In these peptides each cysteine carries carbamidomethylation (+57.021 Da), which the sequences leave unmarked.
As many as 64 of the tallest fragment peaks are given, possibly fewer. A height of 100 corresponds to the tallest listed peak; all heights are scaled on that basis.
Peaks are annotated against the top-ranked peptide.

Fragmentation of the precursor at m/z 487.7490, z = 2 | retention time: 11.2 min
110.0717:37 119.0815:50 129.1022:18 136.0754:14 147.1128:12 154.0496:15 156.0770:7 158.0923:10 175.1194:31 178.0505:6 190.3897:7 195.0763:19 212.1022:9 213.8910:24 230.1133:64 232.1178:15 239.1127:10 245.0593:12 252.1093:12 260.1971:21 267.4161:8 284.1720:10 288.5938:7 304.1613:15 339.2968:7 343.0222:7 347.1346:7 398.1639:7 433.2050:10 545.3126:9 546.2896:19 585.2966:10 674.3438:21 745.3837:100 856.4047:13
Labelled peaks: y1-17 (158.0923) | y1 (175.1194) | b2-18 (212.1022) | b2 (230.1133) | y2 (304.1613) | y3 (433.2050) | y4 (546.2896) | y5 (674.3438) | y6 (745.3837) | y7-17 (856.4047)
Hits:
1. TQAQLEER 99%
Modifications: none
Formula: C39H67N13O16
Theoretical neutral mass: 973.4829 Da
Error: +0.6 ppm
Explained intensity: 46%
Bond coverage: 6 of 7
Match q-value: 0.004
Protein's organism: Homo sapiens

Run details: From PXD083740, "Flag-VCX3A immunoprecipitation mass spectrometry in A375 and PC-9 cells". The sample under study is from Homo sapiens. The sample was digested using trypsin. Mass spectrometer: Q Exactive HF. Fragmentation method: HCD.